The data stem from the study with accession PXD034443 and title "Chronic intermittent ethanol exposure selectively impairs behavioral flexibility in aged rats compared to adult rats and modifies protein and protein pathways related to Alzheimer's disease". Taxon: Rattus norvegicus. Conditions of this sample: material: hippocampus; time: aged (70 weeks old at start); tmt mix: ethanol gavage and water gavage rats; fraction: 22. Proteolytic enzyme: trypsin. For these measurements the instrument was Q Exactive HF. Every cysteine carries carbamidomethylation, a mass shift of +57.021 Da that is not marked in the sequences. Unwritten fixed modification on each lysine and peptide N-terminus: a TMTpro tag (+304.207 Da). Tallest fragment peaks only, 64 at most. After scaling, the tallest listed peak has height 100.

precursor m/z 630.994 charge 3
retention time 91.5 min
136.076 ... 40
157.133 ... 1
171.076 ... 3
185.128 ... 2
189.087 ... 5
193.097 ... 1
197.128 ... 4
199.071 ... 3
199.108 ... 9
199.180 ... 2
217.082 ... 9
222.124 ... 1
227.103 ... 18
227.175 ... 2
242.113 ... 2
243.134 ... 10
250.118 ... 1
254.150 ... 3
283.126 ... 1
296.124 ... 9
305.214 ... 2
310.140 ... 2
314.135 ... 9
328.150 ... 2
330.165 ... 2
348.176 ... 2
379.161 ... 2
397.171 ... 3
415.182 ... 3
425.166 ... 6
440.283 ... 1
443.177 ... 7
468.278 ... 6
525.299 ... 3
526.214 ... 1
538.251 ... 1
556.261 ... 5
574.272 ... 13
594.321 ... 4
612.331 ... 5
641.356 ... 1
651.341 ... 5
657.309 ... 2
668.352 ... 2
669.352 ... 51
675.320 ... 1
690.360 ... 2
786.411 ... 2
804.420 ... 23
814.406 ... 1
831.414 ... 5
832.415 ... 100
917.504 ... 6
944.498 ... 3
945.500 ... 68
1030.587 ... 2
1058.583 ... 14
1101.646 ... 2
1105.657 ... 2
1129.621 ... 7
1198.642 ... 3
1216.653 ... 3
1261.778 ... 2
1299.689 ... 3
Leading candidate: YGSGYLLASTPESEL 0.99
PTMs: only the fixed ones
Formula: C79[13C]7H132N16[15N]2O29
Theoretical neutral mass: 1889.9583 Da
Backbone bonds with an ion: 11 of 14
Order not shown by the fragments: P11-E12, S13-L15
Fragment annotation: 832.415 b_5, 945.500 b_6, 669.352 b_4, 136.076 imm. Y, 804.420 a_5, 227.103 PE internal, 1058.583 b_7, 574.272 y_5, 243.134 y_2-H2O, 199.108 TP internal, 217.082 ES internal, 314.135 PES internal, 296.124 PES-H2O internal, 1129.621 b_8, 443.177 PESE internal, 468.278 b_1, 917.504 a_6, 651.341 b_4-H2O, 612.331 b_3, 189.087 ST internal, 556.261 y_5-H2O, 594.321 b_3-H2O, 415.182 STPE internal, 199.071 ES-H2O internal, 171.076 ST-H2O internal, 525.299 b_2, 1198.642 b_9-H2O, 1299.689 b_10-H2O, 1216.653 b_9, 1030.587 a_7, 310.140 TPE-H2O internal, 328.150 TPE internal, 330.165 y_3-H2O, 348.176 y_3, 227.175 LL internal, 185.128 LA internal, 199.180 LL-CO internal, 657.309 y_6-H2O, 305.214 intact tag, 440.283 a_1, 675.320 y_6, 641.356 a_4, 814.406 b_5-H2O, 157.133 LA-CO internal